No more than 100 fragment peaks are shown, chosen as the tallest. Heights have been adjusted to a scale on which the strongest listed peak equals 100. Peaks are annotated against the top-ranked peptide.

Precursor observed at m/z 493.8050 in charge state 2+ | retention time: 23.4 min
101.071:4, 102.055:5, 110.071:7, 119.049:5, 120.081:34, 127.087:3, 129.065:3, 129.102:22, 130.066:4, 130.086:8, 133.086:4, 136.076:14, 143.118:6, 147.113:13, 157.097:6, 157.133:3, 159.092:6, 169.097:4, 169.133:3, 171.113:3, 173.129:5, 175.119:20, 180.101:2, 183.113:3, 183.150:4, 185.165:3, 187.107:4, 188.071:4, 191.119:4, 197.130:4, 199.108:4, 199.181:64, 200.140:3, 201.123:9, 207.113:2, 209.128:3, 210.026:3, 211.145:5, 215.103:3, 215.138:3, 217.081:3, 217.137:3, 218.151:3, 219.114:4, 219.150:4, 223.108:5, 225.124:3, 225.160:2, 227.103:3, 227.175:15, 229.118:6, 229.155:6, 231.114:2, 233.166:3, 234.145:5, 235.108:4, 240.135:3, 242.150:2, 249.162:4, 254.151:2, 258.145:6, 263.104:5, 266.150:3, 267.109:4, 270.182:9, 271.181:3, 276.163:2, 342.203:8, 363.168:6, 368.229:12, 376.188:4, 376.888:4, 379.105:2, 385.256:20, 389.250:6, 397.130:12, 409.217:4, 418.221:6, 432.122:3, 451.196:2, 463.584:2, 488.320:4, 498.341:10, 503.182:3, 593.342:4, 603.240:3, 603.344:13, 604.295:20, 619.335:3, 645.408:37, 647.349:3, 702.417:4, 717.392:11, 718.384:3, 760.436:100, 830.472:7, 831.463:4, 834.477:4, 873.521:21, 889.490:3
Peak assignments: y1 +R = 175.119, y3 +PI = 385.256, y4 +L = 498.341, y5 +F = 645.408, y6 +D = 760.436, y7 +L = 873.521, b2 +LL = 227.175, b3 +D = 342.203, y3-NH3 = 368.229, a2 = 199.181, int. LP-CO = 183.150, int. LD-CO = 201.123, int. LP = 211.145, int. LD = 229.118, int. DF-CO = 235.108, int. DF = 263.104, int. LDF = 376.188, F immonium = 120.081
Top hit: LLDFLPIR (prob. 0.99)
Elemental formula: C48H79N11O11 | Error: -0.6 ppm | Explained intensity: 49% | Protein's organism: Vibrio cholerae
Apparently also in the isolation window: EDEFVGVVDVLTR, 3+, precursor 493.26. Ions: y3 = 389.250, y4 = 488.320, y5 = 603.344, y6 = 702.417

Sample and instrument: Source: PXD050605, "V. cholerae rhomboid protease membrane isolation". Taxon: Vibrio cholerae O1 biovar El Tor str. N16961. Experimental condition: strain: N16961; material: membrane fraction; fraction: gel band 10. Protein digestion was performed with trypsin. Instrument = Orbitrap Fusion Lumos.